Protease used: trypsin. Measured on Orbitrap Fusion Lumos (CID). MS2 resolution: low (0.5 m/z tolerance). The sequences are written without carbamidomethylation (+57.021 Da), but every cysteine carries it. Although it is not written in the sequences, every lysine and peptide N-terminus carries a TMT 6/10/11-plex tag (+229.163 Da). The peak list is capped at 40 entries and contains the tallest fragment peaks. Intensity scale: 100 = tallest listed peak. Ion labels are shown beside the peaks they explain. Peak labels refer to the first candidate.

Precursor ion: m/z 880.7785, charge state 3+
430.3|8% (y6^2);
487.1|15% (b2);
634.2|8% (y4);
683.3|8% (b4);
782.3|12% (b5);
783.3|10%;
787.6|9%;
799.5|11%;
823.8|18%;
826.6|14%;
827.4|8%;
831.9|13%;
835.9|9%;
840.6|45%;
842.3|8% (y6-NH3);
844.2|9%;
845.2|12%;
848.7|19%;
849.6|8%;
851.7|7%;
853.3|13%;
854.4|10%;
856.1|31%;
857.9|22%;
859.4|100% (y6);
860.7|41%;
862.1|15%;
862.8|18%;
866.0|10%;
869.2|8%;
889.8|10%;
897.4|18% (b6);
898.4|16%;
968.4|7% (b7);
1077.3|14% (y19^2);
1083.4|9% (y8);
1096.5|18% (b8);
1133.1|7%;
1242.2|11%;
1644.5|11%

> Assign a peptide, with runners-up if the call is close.
  QEPVVDAQSGETSSHPQGNSK (99%)